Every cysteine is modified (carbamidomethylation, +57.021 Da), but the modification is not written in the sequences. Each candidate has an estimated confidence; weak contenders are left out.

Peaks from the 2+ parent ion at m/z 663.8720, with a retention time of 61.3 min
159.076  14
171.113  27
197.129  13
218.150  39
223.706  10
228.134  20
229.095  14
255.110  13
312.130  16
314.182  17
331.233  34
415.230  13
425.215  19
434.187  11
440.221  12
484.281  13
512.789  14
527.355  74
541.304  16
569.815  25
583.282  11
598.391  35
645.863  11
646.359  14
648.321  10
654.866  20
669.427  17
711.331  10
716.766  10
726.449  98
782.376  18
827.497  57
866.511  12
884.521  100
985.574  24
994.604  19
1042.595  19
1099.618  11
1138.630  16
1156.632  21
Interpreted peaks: 218.150 y2 +AK; 331.233 y3 +I; 527.355 y5 +PV; 598.391 y6 +A; 669.427 y7 +A; 726.449 y8 +G; 827.497 y9 +T; 884.521 y10 +G; 985.574 y11 +T; 1042.595 y12 +G; 1099.618 y13 +G; 1156.632 y14 +G; 171.113 b2 +GL; 228.134 b3 +G; 866.511 y10-H2O; 484.281 y11-H2O++; 512.789 y12-H2O++; 541.304 y13-H2O++; 1138.630 y14-H2O; 569.815 y14-H2O++; 425.215 b6-H2O; 583.282 b8-H2O; 782.376 b11-H2O; 654.866 precursor-H2O++; 159.076 internal-GT; 197.129 internal-PV
Likeliest peptide: GLGGGTGTGAAPVIAK
How sure: 0.99
Also possible: none
Mods: none
Share of listed intensity explained: 81%
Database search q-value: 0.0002
Specificity: one end was not made by the enzyme

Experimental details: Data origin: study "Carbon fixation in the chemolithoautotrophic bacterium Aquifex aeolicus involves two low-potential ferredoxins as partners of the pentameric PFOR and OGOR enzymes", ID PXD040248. Sample: Aquifex aeolicus. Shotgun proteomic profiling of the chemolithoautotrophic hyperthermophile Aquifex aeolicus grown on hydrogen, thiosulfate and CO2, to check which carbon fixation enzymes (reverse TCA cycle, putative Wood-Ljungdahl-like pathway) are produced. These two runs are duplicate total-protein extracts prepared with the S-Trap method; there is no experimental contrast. The sample: strain: VF5; material: cells; medium: SME mineral medium with thiosulfate under H2/CO2; time: late exponential phase; extract: total protein extract (5% SDS), S-Trap digestion. The digesting enzyme was trypsin. The instrument was Q Exactive, and the fragmentation method was HCD.